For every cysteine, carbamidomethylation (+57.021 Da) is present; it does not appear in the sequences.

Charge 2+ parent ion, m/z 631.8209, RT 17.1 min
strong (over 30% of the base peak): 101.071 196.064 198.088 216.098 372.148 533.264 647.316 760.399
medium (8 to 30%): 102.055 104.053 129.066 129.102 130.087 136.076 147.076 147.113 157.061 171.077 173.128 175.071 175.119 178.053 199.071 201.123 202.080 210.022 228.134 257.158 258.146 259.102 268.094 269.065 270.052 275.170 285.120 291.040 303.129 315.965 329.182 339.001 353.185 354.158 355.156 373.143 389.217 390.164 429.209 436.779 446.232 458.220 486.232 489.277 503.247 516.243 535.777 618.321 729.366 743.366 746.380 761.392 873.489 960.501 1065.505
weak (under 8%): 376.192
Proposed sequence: SSQSLLNSGNQK (prob. 99%)
Modified residues: none
Formula: C50H87N17O21
Error: +0.8 ppm
Explained intensity: 62%
Bonds covered: 10 of 11
Peak annotations:
| m/z | ion |
|---|---|
| 101.071 | immonium Q |
| 760.399 | y7+ |
| 647.316 | y6+ |
| 533.264 | y5+ |
| 372.148 | b4-H2O+ |
| 198.088 | SQ-H2O internal |
| 216.098 | SQ internal |
| 147.076 | a2+ |
| 446.232 | y4+ |
| 258.146 | y2-NH3+ |
| 960.501 | y9+ |
| 390.164 | b4+ |
| 285.120 | b3-H2O+ |
| 873.489 | y8+ |
| 535.777 | y10-H2O++ |
| 157.061 | b2-H2O+ |
| 129.102 | y1-H2O+ |
| 175.071 | b2+ |
| 389.217 | y3+ |
| 303.129 | b3+ |
| 429.209 | y4-NH3+ |
| 130.087 | y1-NH3+ |
| 201.123 | SL internal |
| 743.366 | y7-NH3+ |
| 275.170 | y2+ |
| 228.134 | LN internal |
| 516.243 | y5-NH3+ |
| 259.102 | NSG internal |
| 503.247 | b5+ |
| 147.113 | y1+ |
| 173.128 | SL-CO internal |
| 329.182 | QSL internal |

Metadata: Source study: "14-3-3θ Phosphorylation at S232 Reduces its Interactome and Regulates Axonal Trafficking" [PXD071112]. Sample source (organism): Mus musculus. Sample conditions: material: cerebral cortex; genotype: Cre control; sex: male; time: 3 months of age; extract: anti-14-3-3θ immunoprecipitation. Protein digestion was performed with trypsin. Precursors were fragmented using HCD; instrument: LTQ Orbitrap Velos.